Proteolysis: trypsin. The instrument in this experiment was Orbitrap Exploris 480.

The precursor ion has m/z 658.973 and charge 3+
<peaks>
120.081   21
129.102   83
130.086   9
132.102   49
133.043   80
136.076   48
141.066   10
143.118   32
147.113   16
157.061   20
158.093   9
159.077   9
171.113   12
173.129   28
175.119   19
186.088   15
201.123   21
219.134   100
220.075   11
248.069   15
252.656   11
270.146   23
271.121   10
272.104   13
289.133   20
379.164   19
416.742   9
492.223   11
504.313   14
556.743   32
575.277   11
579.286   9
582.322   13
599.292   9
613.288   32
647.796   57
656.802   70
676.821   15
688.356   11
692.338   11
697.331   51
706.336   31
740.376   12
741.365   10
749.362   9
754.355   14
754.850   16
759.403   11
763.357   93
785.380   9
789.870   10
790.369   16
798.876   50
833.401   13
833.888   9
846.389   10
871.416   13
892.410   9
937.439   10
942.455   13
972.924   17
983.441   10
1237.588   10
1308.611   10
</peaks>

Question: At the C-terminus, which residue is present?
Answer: Leucine or isoleucine (L/I)

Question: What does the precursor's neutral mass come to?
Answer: From (m/z − 1.00728) × 3 we get 1973.897 Da.

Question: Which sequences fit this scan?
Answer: C[+57.0215]KGLSDNAHELSVNAC[+57.0215]SL
ID confidence: 98%

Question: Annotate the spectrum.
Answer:
mz,ion
132.10,y1
133.04,a1
143.12,internal-GL-CO
158.09,internal-NA-CO
171.11,internal-GL
186.09,internal-NA
201.12,y2-H2O
219.13,y2
220.08,internal-C[+57.0215]S-CO
248.07,internal-C[+57.0215]S
271.12,b2-H2O
272.10,b2-NH3
289.13,b2
379.16,y3
492.22,b9²⁺
556.74,b10²⁺
613.29,b11²⁺
647.80,b12-H2O²⁺
656.80,b12²⁺
697.33,b13-H2O²⁺
706.34,b13²⁺
754.36,b14-H2O²⁺
754.85,b14-NH3²⁺
763.36,b14²⁺
789.87,b15-H2O²⁺
790.37,b15-NH3²⁺
798.88,b15²⁺
983.44,b9

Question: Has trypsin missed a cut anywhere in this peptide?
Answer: 1, located after K2.